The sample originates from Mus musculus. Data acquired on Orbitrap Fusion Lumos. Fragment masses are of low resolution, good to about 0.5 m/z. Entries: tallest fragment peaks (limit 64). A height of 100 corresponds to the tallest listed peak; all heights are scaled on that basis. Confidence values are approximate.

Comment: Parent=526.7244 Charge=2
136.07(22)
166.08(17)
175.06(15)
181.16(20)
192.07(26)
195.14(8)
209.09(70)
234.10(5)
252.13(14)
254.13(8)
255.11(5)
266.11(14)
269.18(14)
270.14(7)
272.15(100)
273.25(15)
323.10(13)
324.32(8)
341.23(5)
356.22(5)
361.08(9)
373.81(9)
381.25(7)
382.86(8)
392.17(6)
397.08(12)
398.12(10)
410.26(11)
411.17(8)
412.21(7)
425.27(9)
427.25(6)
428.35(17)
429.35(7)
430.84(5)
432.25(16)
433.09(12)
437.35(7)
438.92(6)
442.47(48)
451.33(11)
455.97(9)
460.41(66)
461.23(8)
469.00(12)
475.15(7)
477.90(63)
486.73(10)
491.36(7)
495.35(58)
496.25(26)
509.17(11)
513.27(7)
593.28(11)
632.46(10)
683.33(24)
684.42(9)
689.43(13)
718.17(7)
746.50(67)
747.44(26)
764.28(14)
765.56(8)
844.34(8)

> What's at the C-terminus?
Arginine, written R.

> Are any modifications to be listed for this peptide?
Yes, the peptide bears phosphorylation on S8.

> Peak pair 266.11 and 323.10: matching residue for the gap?
Taking the difference yields 56.99, in agreement with glycine (G), residue mass 57.02.

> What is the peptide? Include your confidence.
AHGGHPGS[Phospho]PR 99%

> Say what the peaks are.
y2+ = 272.15 | b2+ = 209.09 | y8-H3PO4+ = 746.50 | prec-H3PO4++ = 477.90 | y5-H3PO4+ = 495.35 | y9-H3PO4++ = 442.47 | y8-H3PO4+ isotope = 747.44 | b8-H3PO4+ = 683.33 | a2+ = 181.16 | y1+ = 175.06 | b3+ = 266.11 | y7-H3PO4+ = 689.43 | b4+ = 323.10 | y5+ = 593.28 | b8-H3PO4+ isotope = 684.42 | y8-H3PO4++ = 373.81 | y8+ = 844.34 | y2-H2O+ = 254.13 | y9++ = 491.36 | y3-H3PO4+ = 341.23

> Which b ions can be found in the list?
b2, b3 and b4.

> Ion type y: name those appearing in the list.
y1, y2, y5, y8 and y9.

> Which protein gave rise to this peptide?
Proline-rich transmembrane protein 2 (Prrt2, E9PUL5), residues 237 to 246.